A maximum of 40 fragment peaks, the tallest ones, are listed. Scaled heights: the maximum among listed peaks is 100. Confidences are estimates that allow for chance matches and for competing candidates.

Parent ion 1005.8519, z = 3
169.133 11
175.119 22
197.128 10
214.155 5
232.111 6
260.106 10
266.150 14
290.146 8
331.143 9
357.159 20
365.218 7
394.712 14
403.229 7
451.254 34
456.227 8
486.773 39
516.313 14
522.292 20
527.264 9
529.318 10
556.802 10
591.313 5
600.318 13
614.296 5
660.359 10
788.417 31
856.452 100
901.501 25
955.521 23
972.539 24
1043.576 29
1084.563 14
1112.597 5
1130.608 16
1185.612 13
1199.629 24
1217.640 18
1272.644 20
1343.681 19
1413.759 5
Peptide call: (tmt)-DIAMQIAASSPVC(cam)VASTEVPQDLLDR
Match confidence: firm
PTMs: a TMT 6/10/11-plex tag on the N-terminus and carbamidomethylation on C13
Molecular formula: C125[13C]4H216N33[15N]O44S2
Theoretical neutral mass: 3014.5256 Da
Intensity explained: 77%
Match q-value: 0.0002
Protein match: Elongation factor Ts (tsf, A0A6P1ZKE4)
Location: 199-224
Organism: Oceanidesulfovibrio marinus
Observed mass: 3014.534 Da
Ion assignments: [(856.452, "y7"), (788.417, "b5"), (1043.576, "b8"), (901.501, "b6"), (972.539, "b7"), (1199.629, "b10-H2O"), (955.521, "y8"), (175.119, "y1"), (1272.644, "y11"), (357.159, "int. PVC(cam)"), (1343.681, "y12"), (1217.640, "b10"), (1130.608, "b9"), (516.313, "y4"), (1084.563, "y9"), (1185.612, "y10"), (169.133, "int. PV-CO"), (529.318, "b3"), (660.359, "b4"), (260.106, "int. MQ"), (197.128, "int. PV"), (331.143, "int. AMQ"), (527.264, "int. PVC(cam)VA"), (456.227, "int. PVC(cam)V"), (290.146, "y2"), (403.229, "y3"), (232.111, "int. MQ-CO"), (1112.597, "b9-H2O"), (1413.759, "b12"), (614.296, "int. PVC(cam)VAS")]

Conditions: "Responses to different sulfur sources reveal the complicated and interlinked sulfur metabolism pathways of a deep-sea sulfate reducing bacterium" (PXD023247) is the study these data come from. The analysed material came from Oceanidesulfovibrio marinus. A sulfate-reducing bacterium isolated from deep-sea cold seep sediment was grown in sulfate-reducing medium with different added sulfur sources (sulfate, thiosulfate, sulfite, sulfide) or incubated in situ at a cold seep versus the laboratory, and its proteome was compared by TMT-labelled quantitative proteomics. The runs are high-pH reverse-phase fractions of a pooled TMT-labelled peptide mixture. Proteins were digested with trypsin. Spectra were acquired by HCD fragmentation; the instrument was Q Exactive Plus.